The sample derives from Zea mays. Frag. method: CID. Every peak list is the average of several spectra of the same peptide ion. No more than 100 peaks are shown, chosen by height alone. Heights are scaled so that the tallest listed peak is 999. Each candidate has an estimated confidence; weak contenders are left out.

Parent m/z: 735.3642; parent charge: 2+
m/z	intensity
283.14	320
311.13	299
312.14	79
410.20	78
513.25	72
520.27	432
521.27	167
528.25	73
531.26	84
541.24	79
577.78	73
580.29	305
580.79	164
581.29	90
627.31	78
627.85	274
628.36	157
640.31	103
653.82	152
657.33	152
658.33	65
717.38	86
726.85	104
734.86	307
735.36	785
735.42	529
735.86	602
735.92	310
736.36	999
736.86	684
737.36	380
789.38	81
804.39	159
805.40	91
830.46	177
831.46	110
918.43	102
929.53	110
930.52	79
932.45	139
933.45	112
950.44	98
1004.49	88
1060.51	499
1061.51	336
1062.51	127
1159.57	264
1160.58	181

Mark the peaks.
y4 520.27; y5 657.33; y6 804.39; y7 932.45; y9 1060.51; y10 1159.57; y10++ 580.29; y11++ 653.82; b2 311.13; b3 410.20; b8 950.44; a2 283.14; precursor-NH3++ 726.85; precursor++ 735.36; b2 M+1 312.14; y4 M+1 521.27; y10++ M+1 580.79; y10++ M+2 581.29; y5 M+1 658.33; precursor++ M+1 735.86; precursor++ M+2 736.36; precursor++ M+3 736.86; y6 M+1 805.40; y7 M+1 933.45; y9 M+1 1061.51; y9 M+2 1062.51; y10 M+1 1160.58

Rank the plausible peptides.
YFVGAQFHPEFK
Reliability: 99%
Close rivals: n/a

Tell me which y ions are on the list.
y4, y5, y6, y7, y9, y10 and y11.

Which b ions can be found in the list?
b2, b3 and b8.

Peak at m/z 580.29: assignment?
Ion: y10++. m/z: 580.29. Corresponds to the last 10 residues (VGAQFHPEFK), charge 2+.